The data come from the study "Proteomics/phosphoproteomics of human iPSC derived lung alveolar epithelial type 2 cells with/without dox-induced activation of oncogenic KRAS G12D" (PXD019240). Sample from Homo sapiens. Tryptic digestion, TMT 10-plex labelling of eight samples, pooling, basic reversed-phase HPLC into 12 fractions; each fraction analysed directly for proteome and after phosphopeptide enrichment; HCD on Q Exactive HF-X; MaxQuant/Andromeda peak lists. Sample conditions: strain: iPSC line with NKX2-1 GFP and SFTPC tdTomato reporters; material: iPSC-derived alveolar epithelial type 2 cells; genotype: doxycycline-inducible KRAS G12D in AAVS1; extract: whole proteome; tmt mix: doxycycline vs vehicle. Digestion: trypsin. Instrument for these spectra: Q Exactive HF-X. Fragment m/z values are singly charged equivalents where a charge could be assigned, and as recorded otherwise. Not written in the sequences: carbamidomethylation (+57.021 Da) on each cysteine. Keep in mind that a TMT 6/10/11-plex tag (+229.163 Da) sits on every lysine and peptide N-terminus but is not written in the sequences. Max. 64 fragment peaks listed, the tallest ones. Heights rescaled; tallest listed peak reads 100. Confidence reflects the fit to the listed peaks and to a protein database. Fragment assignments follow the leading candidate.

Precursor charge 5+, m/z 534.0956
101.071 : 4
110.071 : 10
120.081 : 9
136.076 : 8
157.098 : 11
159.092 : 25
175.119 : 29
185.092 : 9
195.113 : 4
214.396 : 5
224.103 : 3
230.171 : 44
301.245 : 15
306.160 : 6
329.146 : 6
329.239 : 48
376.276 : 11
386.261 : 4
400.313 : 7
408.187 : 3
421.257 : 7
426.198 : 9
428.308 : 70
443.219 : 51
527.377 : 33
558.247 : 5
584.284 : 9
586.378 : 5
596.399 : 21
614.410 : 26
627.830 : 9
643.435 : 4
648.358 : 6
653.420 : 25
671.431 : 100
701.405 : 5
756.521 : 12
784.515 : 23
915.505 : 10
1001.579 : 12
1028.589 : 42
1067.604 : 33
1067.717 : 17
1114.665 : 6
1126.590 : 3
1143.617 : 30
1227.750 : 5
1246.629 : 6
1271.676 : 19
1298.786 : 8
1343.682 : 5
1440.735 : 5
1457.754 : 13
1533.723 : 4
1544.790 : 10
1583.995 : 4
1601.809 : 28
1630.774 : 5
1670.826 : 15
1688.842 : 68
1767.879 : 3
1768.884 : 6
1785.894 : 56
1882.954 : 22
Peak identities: immonium Q = 101.071, immonium H = 110.071, int(PS-CO) = 157.098, immonium W = 159.092, y1 = 175.119, int(PS) = 185.092, int(PP) = 195.113, whole tag = 230.171, a1 = 301.245, y2 = 306.160, int(PSGS) = 329.146, b1 = 329.239, a2 = 400.313, int(PPSGS) = 426.198, b2 = 428.308, y3 = 443.219, b3 = 527.377, y4 = 558.247, int(DLK) = 586.378, b4-H2O = 596.399, b4 = 614.410, y8-NH3^2 = 627.830, a5 = 643.435, b5-H2O = 653.420, b5 = 671.431, int(DLKD) = 701.405, a6 = 756.521, b6 = 784.515, y5 = 915.505, y6 = 1028.589, y7-NH3 = 1126.590, y7 = 1143.617, y8 = 1271.676, y9-NH3 = 1440.735, y9 = 1457.754, y10 = 1544.790, y11 = 1601.809, y12-H2O = 1670.826, y12 = 1688.842, y13-H2O = 1767.879, y13-NH3 = 1768.884, y13 = 1785.894, y14 = 1882.954
What it could be:
  VVVSGLPPSGSWQDLKDHMR (confidence 0.99)
Modifications: only the fixed ones | Calculated mass: 2665.4416 Da | Mass error: +0.0 ppm | Bonds covered: 19 of 19 | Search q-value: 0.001 | Protein match: Serine/arginine-rich splicing factor 1 (SRSF1, Q07955) | Position in protein: 123-142 | Species: Homo sapiens | Order not fixed by the main ion series: none